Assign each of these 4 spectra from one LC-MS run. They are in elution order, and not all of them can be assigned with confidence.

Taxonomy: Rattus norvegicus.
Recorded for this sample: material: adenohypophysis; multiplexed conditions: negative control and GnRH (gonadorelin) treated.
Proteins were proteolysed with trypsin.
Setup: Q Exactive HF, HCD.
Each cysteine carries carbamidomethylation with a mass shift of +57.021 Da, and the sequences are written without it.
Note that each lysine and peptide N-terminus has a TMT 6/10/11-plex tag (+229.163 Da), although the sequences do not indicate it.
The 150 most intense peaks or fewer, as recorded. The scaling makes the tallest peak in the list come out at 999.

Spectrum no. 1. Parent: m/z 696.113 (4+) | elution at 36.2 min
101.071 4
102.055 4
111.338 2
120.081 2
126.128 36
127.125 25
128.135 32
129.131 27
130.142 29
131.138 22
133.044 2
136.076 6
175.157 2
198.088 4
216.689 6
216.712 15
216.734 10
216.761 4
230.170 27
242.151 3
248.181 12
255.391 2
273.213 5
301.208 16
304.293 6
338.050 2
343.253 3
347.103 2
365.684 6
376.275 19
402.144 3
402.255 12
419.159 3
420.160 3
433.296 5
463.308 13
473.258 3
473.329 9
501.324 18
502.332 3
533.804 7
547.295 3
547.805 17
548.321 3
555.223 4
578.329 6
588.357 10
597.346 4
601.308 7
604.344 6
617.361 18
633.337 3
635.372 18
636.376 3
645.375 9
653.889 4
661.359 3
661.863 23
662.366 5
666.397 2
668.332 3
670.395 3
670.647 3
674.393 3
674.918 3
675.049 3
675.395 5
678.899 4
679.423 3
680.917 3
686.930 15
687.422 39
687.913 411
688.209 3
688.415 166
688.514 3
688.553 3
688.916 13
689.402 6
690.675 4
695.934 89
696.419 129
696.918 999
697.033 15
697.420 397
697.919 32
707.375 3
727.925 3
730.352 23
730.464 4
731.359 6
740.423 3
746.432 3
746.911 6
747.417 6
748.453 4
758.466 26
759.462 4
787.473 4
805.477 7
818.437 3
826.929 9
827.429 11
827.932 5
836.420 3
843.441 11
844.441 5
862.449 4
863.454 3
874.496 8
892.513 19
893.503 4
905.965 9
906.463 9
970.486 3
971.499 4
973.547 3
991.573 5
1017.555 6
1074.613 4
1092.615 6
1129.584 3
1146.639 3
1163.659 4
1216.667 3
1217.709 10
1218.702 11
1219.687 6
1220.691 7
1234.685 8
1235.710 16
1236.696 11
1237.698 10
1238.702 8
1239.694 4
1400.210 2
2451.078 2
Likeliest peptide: NEQELQSACDALKEEN[Deamidated]SK, 90%
Modifications: deamidation on N16 | Theoretical neutral mass: 2780.4107 Da
What each peak is: immonium Q (101.07) | immonium E (102.06) | reporter (126.13) | reporter (127.13) | reporter (128.14) | reporter (129.13) | reporter (130.14) | reporter (131.14) | immonium C(cam) (133.04) | tag ion (230.17) | y1 (376.28) | y2 (463.31) | b2 (473.26) | y3 (578.33) | y6 2+ (597.35) | b3 (601.31) | y7-NH3 2+ (645.38) | y7 2+ (653.89) | y8 2+ (689.40) | y4 (707.38) | b4 (730.35) | b4 isotope (731.36) | y9 2+ (746.91) | y9 2+ isotope (747.42) | y10 2+ (826.93) | y10 2+ isotope (827.43) | y10 2+ 2nd isotope (827.93) | y5 (836.42) | b5 (843.44) | b5 isotope (844.44) | y11 2+ (862.45) | y12 2+ (905.97) | y12 2+ isotope (906.46) | b6 (971.50) | b8 (1129.58)

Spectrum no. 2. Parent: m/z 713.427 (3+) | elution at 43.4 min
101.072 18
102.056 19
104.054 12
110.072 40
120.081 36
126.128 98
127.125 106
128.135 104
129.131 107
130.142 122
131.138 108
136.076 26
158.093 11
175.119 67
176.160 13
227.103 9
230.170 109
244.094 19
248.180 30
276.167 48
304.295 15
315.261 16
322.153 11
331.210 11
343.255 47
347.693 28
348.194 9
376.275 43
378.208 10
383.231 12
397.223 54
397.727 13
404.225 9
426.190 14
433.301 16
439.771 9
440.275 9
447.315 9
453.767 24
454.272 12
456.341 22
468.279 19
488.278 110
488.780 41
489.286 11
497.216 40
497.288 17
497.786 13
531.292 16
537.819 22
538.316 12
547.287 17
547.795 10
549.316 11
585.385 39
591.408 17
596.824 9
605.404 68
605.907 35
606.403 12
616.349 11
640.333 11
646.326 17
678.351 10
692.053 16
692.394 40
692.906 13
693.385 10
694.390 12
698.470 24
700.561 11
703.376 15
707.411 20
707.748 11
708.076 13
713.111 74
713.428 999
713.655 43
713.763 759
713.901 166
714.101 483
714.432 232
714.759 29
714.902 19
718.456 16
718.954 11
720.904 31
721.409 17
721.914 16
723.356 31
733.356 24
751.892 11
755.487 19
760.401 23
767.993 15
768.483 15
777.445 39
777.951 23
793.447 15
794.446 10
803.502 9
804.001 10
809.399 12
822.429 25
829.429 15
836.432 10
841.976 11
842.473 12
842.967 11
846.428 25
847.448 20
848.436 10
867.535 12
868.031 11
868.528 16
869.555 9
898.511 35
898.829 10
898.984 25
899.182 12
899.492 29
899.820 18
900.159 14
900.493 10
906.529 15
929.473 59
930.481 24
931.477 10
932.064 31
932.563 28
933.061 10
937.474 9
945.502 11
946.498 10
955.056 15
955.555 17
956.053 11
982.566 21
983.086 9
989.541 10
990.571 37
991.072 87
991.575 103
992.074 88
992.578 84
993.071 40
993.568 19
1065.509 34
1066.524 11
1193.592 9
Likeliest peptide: LLELGPKPEVAQQ[Deamidated]TR, 50%; alternatively LLELGPKPEVAQ[Deamidated]QTR, 50%
Same sequence; the site is what is uncertain.
What each peak is (best match): immonium Q (101.07) | immonium E (102.06) | reporter (126.13) | reporter (127.13) | reporter (128.14) | reporter (129.13) | reporter (130.14) | reporter (131.14) | y1-NH3 (158.09) | y1 (175.12) | tag ion (230.17) | y2 (276.17) | a1 (315.26) | b1 (343.26) | b2 (456.34) | b3 (585.39) | b7 2+ (605.40) | b7 2+ isotope (605.91) | b7 2+ 2nd isotope (606.40) | y10 2+ (692.39) | b4 (698.47) | y6 (703.38) | parent-H2O 3+ (707.41) | parent-H2O 3+ isotope (707.75) | parent-H2O 3+ 2nd isotope (708.08) | parent 3+ (713.43) | parent 3+ isotope (713.76) | parent 3+ 2nd isotope (714.10) | parent 3+ 3rd isotope (714.43) | b9 2+ (718.46) | b9 2+ isotope (718.95) | y11 2+ (720.90) | y11 2+ isotope (721.41) | y11 2+ 2nd isotope (721.91) | b5 (755.49) | b10 2+ (767.99) | y12 2+ (777.45) | y12 2+ isotope (777.95) | b11 2+ (803.50) | b11 2+ isotope (804.00) | y13 2+ (841.98) | y13 2+ isotope (842.47) | b12 2+ (867.54) | b12 2+ isotope (868.03) | b12 2+ 2nd isotope (868.53) | y14 2+ (898.51) | y8 (929.47) | y8 isotope (930.48) | y8 2nd isotope (931.48) | b13 2+ (932.06) | b13 2+ isotope (932.56) | b13 2+ 2nd isotope (933.06) | b14 2+ (982.57)

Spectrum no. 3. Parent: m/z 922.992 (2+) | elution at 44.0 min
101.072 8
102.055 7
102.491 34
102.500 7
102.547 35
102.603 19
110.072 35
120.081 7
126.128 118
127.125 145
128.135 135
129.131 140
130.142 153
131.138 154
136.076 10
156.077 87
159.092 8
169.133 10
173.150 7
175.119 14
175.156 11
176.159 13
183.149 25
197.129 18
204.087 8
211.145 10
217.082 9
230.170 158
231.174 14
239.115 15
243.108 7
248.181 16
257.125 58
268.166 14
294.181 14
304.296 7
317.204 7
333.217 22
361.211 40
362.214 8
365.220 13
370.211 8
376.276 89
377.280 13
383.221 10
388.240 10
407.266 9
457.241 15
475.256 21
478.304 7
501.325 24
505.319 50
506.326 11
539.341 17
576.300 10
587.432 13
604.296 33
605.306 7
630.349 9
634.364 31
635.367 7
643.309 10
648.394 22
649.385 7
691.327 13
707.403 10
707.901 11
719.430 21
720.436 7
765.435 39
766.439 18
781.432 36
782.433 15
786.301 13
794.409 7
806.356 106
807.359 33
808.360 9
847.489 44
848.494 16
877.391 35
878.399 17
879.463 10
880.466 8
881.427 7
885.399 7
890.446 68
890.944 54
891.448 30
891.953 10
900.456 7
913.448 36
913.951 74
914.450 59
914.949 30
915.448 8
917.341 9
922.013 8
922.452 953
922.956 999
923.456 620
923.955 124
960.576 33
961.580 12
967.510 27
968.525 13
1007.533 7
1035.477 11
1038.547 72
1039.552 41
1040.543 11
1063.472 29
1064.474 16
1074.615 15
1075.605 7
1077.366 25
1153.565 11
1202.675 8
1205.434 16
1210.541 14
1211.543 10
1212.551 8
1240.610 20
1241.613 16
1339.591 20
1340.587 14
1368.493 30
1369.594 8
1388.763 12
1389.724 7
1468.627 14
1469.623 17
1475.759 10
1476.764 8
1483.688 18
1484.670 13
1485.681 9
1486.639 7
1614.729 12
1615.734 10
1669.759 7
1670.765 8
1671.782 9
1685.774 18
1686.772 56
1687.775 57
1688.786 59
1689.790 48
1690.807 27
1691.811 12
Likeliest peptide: SALFAQINQGESITH, 99%
Modifications: only the fixed ones | Theoretical neutral mass: 1843.9631 Da | Peptide ends: one end was not made by the enzyme
What each peak is: immonium Q (101.07) | immonium E (102.06) | immonium H (110.07) | immonium F (120.08) | reporter (126.13) | reporter (127.13) | reporter (128.14) | reporter (129.13) | reporter (130.14) | reporter (131.14) | y1 (156.08) | tag ion (230.17) | tag ion isotope (231.17) | y2-H2O (239.12) | y2 (257.13) | b1 (317.20) | y3 (370.21) | b2 (388.24) | y4 (457.24) | b3 (501.33) | y6 (643.31) | b4 (648.39) | b5 (719.43) | b5 isotope (720.44) | b6 (847.49) | b6 isotope (848.49) | b7 (960.58) | b7 isotope (961.58) | b8 (1074.62) | b9 (1202.68) | b12 (1475.76) | b12 isotope (1476.76)

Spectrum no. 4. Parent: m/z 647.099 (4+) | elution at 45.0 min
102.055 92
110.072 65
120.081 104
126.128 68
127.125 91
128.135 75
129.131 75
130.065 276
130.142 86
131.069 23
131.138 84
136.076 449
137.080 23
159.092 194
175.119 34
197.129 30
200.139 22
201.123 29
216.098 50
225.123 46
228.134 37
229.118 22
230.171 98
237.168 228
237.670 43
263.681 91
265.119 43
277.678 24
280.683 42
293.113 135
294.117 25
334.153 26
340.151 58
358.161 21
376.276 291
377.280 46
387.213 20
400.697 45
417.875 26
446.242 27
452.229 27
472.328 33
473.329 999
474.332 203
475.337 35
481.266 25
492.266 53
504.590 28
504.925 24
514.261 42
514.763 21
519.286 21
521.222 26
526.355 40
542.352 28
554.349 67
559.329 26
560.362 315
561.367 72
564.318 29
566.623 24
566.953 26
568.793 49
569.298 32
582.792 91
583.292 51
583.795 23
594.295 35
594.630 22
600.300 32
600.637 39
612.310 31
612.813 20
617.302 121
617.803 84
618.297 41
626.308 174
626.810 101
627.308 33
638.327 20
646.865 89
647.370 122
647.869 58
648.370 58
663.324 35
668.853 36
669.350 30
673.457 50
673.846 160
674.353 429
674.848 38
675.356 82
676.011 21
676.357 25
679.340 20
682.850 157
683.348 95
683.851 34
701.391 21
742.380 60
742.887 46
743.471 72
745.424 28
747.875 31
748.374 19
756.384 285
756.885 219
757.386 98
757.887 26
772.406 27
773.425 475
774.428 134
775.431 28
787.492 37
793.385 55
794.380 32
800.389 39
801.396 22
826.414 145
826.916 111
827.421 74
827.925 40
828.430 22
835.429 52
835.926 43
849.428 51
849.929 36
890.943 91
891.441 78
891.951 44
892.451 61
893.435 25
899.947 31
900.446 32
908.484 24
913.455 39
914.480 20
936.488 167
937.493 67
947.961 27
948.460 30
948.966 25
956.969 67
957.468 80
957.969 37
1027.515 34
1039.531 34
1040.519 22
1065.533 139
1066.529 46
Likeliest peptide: FN[Deamidated]GGGHINHSIFWTNLSPK, 98%
Modifications: deamidation on N2 | Theoretical neutral mass: 2584.3592 Da
What each peak is: immonium H (110.07) | immonium F (120.08) | reporter (126.13) | reporter (127.13) | reporter (128.14) | reporter (129.13) | reporter (130.14) | reporter (131.14) | immonium W (159.09) | internal IN-CO (200.14) | internal SI (201.12) | internal TN (216.10) | internal IN (228.13) | tag ion (230.17) | y2 2+ (237.17) | y2 2+ isotope (237.67) | y3 2+ (280.68) | internal FW (334.15) | y1 (376.28) | y1 isotope (377.28) | b6 2+ (400.70) | b10 3+ (417.88) | internal INHS (452.23) | y2 (473.33) | y2 isotope (474.33) | y2 2nd isotope (475.34) | b2 (492.27) | b12 3+ (504.59) | b12 3+ isotope (504.93) | b8 2+ (514.26) | b8 2+ isotope (514.76) | y3-H2O (542.35) | y3 (560.36) | y3 isotope (561.37) | b13 3+ (566.62) | b13 3+ isotope (566.95) | b9 2+ (582.79) | b9 2+ isotope (583.29) | b9 2+ 2nd isotope (583.80) | b14 3+ (600.30) | b14 3+ isotope (600.64) | b10-H2O 2+ (617.30) | b10-H2O 2+ isotope (617.80) | b10 2+ (626.31) | b10 2+ isotope (626.81) | b10 2+ 2nd isotope (627.31) | b5 (663.32) | b11-H2O 2+ (673.85) | b16 3+ (676.01) | b11 2+ (682.85) | b11 2+ isotope (683.35) | b11 2+ 2nd isotope (683.85) | b12-NH3 2+ (747.88) | b12-NH3 2+ isotope (748.37) | b12 2+ (756.38) | b12 2+ isotope (756.89) | b12 2+ 2nd isotope (757.39) | b12 2+ 3rd isotope (757.89) | y5 (787.49) | b6 (800.39) | b6 isotope (801.40) | b13 2+ (849.43) | b13 2+ isotope (849.93) | b14-H2O 2+ (890.94) | b14-H2O 2+ isotope (891.44) | b14 2+ (899.95) | b14 2+ isotope (900.45) | b15-H2O 2+ (947.96) | b15-H2O 2+ isotope (948.46) | b15-H2O 2+ 2nd isotope (948.97) | b15 2+ (956.97) | b15 2+ isotope (957.47) | b15 2+ 2nd isotope (957.97) | b8 (1027.52)